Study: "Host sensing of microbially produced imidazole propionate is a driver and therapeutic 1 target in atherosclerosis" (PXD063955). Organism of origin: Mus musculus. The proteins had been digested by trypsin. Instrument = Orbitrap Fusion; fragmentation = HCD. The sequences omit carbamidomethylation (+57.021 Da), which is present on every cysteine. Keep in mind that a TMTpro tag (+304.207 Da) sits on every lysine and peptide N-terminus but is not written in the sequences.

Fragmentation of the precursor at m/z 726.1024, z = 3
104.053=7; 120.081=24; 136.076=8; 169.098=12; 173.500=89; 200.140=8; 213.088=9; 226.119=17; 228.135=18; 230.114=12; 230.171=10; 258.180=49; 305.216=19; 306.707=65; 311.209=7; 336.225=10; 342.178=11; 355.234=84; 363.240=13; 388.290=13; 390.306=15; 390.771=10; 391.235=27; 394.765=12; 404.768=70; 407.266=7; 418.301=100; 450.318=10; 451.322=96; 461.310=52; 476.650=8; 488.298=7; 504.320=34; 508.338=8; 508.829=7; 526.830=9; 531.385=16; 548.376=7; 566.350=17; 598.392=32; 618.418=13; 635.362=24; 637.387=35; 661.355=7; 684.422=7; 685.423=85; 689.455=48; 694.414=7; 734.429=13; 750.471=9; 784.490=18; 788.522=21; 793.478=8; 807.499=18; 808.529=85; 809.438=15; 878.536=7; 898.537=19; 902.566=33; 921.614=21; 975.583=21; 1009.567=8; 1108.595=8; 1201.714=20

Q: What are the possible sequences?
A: LLSAVNLADPAGLADK [99%]

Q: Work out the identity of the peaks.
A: internal PAG (226.119), whole tag (305.216), a1 (390.306), b1 (418.301), y1 (451.322), y7^2 (488.298), b2 (531.385), y2 (566.350), b3 (618.418), y3 (637.387), b4 (689.455), y4 (750.471), b5 (788.522), y5 (807.499), y6 (878.536), b6 (902.566), y7 (975.583), b9 (1201.714)
Looks chimeric with: IPPPVIMVQNVSFK, 3+, precursor 726.44. Ions: y2 (598.392), y3 (685.423), y4 (784.490), b5 (808.529), y5 (898.537), b6 (921.614)